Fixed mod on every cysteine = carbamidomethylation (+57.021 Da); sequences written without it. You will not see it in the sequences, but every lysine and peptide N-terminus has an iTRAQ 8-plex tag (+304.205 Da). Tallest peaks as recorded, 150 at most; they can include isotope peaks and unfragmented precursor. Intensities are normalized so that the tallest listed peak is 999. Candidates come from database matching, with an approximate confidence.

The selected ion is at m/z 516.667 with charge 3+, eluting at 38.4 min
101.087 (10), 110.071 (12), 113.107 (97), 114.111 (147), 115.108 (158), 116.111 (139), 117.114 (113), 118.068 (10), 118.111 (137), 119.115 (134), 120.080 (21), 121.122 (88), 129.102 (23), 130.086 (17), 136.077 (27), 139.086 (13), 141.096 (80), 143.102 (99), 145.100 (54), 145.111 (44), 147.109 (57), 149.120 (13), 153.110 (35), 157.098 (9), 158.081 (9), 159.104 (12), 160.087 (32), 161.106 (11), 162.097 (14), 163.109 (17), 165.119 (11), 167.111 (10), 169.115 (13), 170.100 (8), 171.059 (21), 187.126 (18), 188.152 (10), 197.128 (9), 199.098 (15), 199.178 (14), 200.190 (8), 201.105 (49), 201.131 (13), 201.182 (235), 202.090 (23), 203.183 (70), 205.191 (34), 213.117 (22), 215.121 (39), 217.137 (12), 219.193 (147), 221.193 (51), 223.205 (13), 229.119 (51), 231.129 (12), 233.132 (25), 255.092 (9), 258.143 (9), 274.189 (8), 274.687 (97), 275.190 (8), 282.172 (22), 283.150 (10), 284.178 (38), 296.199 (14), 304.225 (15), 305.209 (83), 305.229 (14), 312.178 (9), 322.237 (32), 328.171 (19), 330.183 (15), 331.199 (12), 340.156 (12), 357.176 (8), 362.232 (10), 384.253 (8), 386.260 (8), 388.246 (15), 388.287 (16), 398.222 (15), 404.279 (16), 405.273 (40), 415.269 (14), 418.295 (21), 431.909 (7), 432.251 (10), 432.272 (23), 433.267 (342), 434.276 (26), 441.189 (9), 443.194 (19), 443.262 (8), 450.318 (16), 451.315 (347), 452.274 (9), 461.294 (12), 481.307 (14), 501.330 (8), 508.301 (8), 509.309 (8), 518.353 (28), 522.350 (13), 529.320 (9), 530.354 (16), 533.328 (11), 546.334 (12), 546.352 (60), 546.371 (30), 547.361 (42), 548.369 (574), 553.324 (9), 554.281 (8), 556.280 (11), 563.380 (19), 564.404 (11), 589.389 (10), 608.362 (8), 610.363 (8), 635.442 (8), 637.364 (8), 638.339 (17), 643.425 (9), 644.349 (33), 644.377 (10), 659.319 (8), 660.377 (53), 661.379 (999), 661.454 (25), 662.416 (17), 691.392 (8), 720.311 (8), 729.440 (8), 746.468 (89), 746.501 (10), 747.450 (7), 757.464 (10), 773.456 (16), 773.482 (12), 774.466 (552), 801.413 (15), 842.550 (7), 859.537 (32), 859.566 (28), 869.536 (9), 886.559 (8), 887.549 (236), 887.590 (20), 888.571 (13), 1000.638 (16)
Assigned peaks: y1 (451.32) | y2 (548.37) | y2++ (274.69) | y3 (661.45) | b1 (433.27) | b2 (546.35) | b3 (661.38) | b4 (774.47) | b5 (887.55) | b6 (1000.64) | b2-NH3 (529.32) | b3-NH3 (644.35) | b5-H2O (869.54) | a1 (405.27) | a2 (518.35) | a4 (746.47) | internal-LD (229.12) | tag ion (305.21) | reporter (113.11) | reporter (114.11) | reporter (115.11) | reporter (116.11) | reporter (117.11) | reporter (118.11) | reporter (119.12) | reporter (121.12) | y2++ isotope (275.19)
Best hit: QLDLLLPK
Match probability: 99%
Mods: only the fixed ones | Molecular formula: C58[13C]14H126N16[15N]2O18 | Calculated monoisotopic mass: 1546.9908 Da | Explained intensity: 64% | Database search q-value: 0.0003 | Source protein: Prostacyclin synthase (Ptgis, O35074) | Residues: 210-217 | Species: Mus musculus | Order taken from the database: none

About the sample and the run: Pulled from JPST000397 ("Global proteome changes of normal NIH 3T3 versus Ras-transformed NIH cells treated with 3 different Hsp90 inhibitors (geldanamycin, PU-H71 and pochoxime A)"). Sample origin: Mus musculus. Digestion: trypsin. The measurements were made on TripleTOF 5600.